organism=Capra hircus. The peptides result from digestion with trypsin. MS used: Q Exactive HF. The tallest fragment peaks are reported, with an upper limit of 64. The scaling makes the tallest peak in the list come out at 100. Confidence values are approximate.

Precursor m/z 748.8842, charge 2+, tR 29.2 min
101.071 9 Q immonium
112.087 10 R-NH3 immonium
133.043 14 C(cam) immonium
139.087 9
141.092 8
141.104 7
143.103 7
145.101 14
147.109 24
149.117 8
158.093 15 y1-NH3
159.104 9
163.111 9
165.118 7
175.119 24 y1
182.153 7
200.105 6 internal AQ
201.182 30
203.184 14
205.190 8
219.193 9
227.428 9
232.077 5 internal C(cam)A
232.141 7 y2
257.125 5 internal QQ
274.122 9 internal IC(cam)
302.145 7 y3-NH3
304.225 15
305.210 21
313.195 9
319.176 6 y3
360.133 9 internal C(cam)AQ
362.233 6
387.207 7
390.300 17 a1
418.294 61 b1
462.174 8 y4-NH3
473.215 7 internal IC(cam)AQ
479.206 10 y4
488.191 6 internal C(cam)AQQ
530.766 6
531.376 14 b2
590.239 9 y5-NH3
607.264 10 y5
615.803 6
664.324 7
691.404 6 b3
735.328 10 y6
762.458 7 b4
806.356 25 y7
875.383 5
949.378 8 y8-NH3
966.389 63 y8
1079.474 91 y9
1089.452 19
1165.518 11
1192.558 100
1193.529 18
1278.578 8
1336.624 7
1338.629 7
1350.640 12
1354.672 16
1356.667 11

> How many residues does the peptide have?
A total of 10 residues.

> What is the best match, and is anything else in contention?
(itraq8)-IIC(cam)AQQC(cam)SGR (confidence 0.99)